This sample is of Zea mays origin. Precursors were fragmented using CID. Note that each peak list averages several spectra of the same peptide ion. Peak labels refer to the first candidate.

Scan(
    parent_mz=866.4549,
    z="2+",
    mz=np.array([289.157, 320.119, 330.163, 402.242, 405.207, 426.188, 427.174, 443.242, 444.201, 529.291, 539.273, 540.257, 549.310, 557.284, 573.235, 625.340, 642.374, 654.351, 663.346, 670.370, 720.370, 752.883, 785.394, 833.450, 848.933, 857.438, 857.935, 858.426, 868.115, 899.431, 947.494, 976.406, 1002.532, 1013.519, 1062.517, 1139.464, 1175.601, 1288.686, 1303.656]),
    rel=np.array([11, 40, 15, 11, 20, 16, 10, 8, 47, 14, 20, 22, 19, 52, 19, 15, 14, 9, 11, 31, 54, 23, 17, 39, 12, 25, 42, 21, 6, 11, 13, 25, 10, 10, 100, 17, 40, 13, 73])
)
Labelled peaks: 289.16 = y2 | 402.24 = y3 | 549.31 = y4 | 663.35 = y5 | 720.37 = y6 | 833.45 = y7 | 947.49 = y8 | 1062.52 = y9 | 1175.60 = y10 | 1288.69 = y11 | 752.88 = y13^2+ | 444.20 = b4 | 557.28 = b5 | 670.37 = b6 | 785.39 = b7 | 899.43 = b8 | 426.19 = b4-H2O | 427.17 = b4-NH3 | 539.27 = b5-H2O | 540.26 = b5-NH3 | 529.29 = a5 | 642.37 = a6 | 857.44 = precursor-H2O^2+ | 857.94 = precursor-NH3^2+ | 330.16 = SEL internal | 443.24 = SELL internal | 858.43 = precursor-NH3^2+ M+1
Putative IDs:
  LNSELLN(deam)NLGNFINR	98%
Formula: C75H122N22O25
Theoretical neutral mass: 1730.8951 Da
Intensity explained: 73%
Cleavages seen: 11 of 14
Order not shown by the fragments: L1-N2, S3-E4, N14-R15